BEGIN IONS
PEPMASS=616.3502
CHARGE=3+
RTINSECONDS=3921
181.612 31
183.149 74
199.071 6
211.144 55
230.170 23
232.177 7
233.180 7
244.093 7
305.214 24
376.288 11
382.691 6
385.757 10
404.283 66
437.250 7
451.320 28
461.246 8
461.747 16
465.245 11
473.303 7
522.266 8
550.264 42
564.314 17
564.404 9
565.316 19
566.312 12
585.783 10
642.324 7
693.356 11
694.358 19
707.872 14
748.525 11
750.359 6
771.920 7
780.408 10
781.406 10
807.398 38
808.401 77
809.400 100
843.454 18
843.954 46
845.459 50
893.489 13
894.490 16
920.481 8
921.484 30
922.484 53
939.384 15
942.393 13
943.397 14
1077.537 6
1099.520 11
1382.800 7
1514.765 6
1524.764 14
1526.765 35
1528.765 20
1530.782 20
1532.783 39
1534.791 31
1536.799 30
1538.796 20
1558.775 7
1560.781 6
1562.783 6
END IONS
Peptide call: (tmtpro)-C(cam)GPMVLDALIK(tmtpro) plus a sodium ion in place of a proton (+21.982 Da), site not determined [0.40]
Measured neutral mass: 1846.029 Da
Marked peaks: 305.214 = intact tag | 437.250 = a1 | 451.320 = y1 | 465.245 = b1 | 522.266 = b2 | 564.404 = y2 | 748.525 = y4 | 750.359 = b4 | 1099.520 = b7 | 1382.800 = y10

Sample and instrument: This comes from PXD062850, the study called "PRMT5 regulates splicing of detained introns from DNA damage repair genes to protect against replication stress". In terms of species, the sample is from Homo sapiens. The sample: material: Merkel cell carcinoma cells. Peptides were generated by digestion with trypsin. Spectra were acquired by HCD fragmentation; the instrument was Orbitrap Eclipse.